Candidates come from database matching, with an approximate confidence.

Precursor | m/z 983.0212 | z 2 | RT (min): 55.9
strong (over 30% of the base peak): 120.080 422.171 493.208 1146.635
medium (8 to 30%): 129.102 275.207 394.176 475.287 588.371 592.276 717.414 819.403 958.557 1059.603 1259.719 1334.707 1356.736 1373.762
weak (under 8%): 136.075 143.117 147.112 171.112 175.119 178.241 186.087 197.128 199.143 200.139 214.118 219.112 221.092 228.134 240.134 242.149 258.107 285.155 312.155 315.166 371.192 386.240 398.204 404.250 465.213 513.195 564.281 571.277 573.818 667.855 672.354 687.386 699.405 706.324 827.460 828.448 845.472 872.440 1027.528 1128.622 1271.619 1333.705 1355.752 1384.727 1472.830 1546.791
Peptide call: [Glu->pyro-Glu]-EYFAVNLSTLQELAEKK
Confidence: 75%
Alternatives: none in contention
Annotated peaks:
120.080	F immonium
129.102	y1-H2O
136.075	Y immonium
143.117	int. AV-CO
147.112	y1
171.112	int. AV
200.139	int. NL-CO
214.118	int. VN
219.112	int. FA
228.134	int. NL
242.149	int. LQ
258.107	int. QE
275.207	y2
285.155	int. AVN
315.166	int. NLS
371.192	int. LQE
386.240	y3-H2O
394.176	a3
404.250	y3
422.171	b3
465.213	a4
475.287	y4
493.208	b4
564.281	a5
573.818	y10^2
588.371	y5
592.276	b5
687.386	y12^2
699.405	y6-H2O
706.324	b6
717.414	y6
819.403	b7
827.460	y7-H2O
828.448	y7-NH3
845.472	y7
958.557	y8
1059.603	y9
1128.622	y10-H2O
1146.635	y10
1259.719	y11
1355.752	y12-H2O
1356.736	y12-NH3
1373.762	y12
1472.830	y13

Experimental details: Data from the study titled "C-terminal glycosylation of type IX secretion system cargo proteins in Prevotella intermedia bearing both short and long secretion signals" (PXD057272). Organism(s): Prevotella intermedia ATCC 25611 = DSM 20706. Cleavage enzyme: trypsin. The instrument in this experiment was Orbitrap Fusion Lumos.